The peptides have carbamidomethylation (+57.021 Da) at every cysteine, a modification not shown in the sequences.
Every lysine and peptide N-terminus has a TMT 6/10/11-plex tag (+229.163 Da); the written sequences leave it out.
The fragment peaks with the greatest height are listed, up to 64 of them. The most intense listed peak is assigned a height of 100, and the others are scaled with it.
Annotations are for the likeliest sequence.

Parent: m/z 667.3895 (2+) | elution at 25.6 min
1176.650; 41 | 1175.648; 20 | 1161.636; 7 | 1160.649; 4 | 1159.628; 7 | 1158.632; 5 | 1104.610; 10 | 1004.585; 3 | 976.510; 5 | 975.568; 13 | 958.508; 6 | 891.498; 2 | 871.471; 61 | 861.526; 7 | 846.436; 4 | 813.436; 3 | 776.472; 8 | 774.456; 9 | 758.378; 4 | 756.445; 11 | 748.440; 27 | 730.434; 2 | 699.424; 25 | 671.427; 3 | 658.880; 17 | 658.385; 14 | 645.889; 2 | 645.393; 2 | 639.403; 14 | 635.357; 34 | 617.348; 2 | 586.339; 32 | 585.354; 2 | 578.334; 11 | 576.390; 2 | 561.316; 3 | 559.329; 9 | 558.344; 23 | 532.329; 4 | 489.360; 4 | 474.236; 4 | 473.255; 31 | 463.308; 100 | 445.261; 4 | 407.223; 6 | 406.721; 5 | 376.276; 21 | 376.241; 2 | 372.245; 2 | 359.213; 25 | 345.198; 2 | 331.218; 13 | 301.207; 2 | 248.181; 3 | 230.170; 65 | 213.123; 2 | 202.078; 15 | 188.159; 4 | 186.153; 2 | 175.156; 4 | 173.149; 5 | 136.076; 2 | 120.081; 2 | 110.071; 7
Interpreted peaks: y1 +K = 376.28; y2 +S = 463.31; y3 +D = 578.33; y4 +G = 635.36; y5 +I = 748.44; y6 +I = 861.53; b1 +D = 345.20; b2 +Q = 473.26; b3 +I = 586.34; b4 +I = 699.42; b5 +G = 756.45; b6 +D = 871.47; b7 +S = 958.51; y4-H2O = 617.35; y5-H2O = 730.43; a2 = 445.26; a3 = 558.34; a4 = 671.43; prec-H2O²⁺ = 658.39; prec-NH3²⁺ = 658.88; intact tag = 230.17
Proposed sequence: DQIIGDSK (moderate, 75%)
Precursor neutral mass: 1332.764 Da

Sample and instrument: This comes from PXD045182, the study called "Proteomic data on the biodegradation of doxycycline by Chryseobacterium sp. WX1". The sample was prepared from Chryseobacterium sp. P567. Sample details: strain: WX1; material: cells; time: 24 h; medium: doxycycline degradation medium. Proteins were subjected to digestion with trypsin. These are HCD spectra acquired on Orbitrap Exploris 480.